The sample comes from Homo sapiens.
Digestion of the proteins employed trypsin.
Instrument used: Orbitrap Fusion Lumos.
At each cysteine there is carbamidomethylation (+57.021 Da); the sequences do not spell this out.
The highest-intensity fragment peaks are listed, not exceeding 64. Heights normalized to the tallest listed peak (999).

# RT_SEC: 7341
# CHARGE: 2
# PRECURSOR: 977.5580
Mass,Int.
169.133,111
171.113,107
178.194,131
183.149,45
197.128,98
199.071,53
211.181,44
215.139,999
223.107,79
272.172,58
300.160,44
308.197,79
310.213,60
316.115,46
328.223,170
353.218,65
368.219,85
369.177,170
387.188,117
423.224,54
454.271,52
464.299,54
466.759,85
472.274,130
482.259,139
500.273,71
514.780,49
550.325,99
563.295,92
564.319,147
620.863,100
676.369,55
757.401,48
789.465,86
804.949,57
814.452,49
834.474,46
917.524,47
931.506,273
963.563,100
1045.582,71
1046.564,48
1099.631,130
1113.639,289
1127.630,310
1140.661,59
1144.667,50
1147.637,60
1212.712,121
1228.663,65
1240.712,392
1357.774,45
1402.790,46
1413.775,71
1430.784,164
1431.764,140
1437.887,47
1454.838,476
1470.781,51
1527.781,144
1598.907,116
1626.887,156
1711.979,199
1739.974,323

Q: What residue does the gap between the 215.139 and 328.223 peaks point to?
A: That is a gap of 113.084, so it matches leucine or isoleucine (L/I) (residue mass 113.084).

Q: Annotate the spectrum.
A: 215.139 y2 +PV, 328.223 y3 +L, 1147.637 y10, 1357.774 y12 +PL, 1454.838 y13 +P, 171.113 b2 +GL, 300.160 b3 +E, 387.188 b4 +S, 500.273 b5 +L, 963.563 b9, 1430.784 b13, 1626.887 b15 +PV, 1739.974 b16 +L, 197.128 y2-18, 310.213 y3-18, 369.177 b4-18, 482.259 b5-18, 676.369 b7-18, 789.465 b8-18, 1413.775 b13-17, 804.949 b15-18^2, 472.274 a5, 1598.907 a15, 1711.979 a16, 308.197 LPP internal, 464.299 PPLR internal

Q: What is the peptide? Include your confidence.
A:
  GLESLPPLRPQQNPVLPV, 0.99

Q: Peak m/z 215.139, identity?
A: You are looking at y2 at m/z 215.139, which corresponds to the last 2 residues (PV), charge 1+.

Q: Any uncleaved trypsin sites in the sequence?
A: None were missed.

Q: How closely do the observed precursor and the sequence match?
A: Calc. m/z 977.5596, error -1.7 ppm.

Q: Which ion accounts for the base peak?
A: The ion at m/z 215.139 is y2, corresponding to the last 2 residues (PV), charge 1+.